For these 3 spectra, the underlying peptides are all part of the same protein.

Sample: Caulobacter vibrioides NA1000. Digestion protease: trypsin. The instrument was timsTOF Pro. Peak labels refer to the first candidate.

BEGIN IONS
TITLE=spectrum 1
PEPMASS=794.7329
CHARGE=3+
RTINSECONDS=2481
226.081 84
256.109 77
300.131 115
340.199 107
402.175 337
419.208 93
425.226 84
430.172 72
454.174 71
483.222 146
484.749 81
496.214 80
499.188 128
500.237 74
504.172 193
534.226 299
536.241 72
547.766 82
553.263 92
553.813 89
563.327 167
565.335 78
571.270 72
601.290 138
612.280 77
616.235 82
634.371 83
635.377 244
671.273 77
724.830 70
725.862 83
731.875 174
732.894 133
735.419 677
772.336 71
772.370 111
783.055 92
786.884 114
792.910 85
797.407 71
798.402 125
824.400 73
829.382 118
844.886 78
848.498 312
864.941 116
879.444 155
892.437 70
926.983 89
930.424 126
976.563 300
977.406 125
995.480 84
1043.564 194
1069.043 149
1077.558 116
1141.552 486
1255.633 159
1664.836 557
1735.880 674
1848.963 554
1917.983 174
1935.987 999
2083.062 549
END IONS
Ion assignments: 300.131 b4, 430.172 b5-17, 534.226 b6, 563.327 y5, 634.371 y6, 731.875 y14^2+, 735.419 y7, 772.370 b9-17, 797.407 y15^2+, 824.400 b17^2+, 848.498 y8, 930.424 b20-17^2+, 976.563 y10, 1069.043 y21-17^2+, 1077.558 y21^2+, 1664.836 y16, 1735.880 y17, 1848.963 y18, 1917.983 y19-18, 1935.987 y19, 2083.062 y20
Top hit: GGNAFSLAAMDDKQGALTAGFALR - confident, 99%

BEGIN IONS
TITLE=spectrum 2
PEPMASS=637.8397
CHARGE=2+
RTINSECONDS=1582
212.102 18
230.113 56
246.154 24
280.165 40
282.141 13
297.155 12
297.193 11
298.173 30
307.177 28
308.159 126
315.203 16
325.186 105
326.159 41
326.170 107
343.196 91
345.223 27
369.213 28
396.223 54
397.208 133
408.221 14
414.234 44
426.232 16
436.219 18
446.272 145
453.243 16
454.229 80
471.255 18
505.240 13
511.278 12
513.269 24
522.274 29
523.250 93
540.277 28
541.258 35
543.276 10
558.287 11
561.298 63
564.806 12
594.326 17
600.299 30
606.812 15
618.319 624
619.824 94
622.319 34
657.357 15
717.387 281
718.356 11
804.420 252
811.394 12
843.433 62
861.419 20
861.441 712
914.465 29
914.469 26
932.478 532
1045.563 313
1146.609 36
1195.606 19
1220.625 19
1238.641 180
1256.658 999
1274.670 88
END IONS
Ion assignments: 212.102 b2-18, 230.113 b2, 246.154 y2, 315.203 a3, 325.186 b3-18, 326.170 b3-17, 343.196 b3, 345.223 y3, 396.223 b4-18, 397.208 b4-17, 414.234 b4, 446.272 y4, 453.243 b5-18, 454.229 b5-17, 471.255 b5, 540.277 b6-18, 541.258 b6-17, 558.287 b6, 561.298 y5, 564.806 y12-18^2+, 618.319 y6, 657.357 b7, 717.387 y7, 804.420 y8, 811.394 b9-18, 843.433 y9-18, 861.441 y9, 914.469 y10-18, 932.478 y10, 1045.563 y11, 1146.609 y12, 1274.670 precursor
Top hit: QTLAGSVGDTVAR - confident, 99%

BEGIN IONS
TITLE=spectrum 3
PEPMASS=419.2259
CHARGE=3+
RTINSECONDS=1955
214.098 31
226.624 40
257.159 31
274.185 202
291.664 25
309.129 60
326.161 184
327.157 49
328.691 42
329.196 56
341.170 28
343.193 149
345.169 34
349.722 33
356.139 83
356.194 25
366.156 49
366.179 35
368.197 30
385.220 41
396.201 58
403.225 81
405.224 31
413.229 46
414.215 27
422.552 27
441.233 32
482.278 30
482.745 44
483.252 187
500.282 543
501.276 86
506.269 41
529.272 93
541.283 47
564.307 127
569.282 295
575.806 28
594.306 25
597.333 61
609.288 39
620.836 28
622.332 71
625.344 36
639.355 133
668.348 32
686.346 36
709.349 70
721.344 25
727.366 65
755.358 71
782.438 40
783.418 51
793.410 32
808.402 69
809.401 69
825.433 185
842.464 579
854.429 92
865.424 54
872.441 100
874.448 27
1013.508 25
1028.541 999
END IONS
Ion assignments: 257.159 y2-17, 274.185 y2, 328.691 y5^2+, 385.220 y3-18, 396.201 b3-18, 403.225 y3, 413.229 precursor-18^3+, 414.215 b3, 482.278 y4-18, 482.745 b7-18^2+, 483.252 y4-17, 500.282 y4, 541.283 b8^2+, 564.307 y8^2+, 569.282 internal WRPE, 639.355 y5-17, 825.433 y6-17, 842.464 y6, 1028.541 y7
Top hit: QVWWRPEVR - confident, 99%

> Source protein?
Autotransporter protein (CCNA_00290, A0A0H3C5K7).

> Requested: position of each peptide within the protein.
QVWWRPEVR (1001-1009), QTLAGSVGDTVAR (1014-1026), GGNAFSLAAMDDKQGALTAGFALR (1029-1052).

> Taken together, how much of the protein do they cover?
46 of the 1085 residues, or 4%.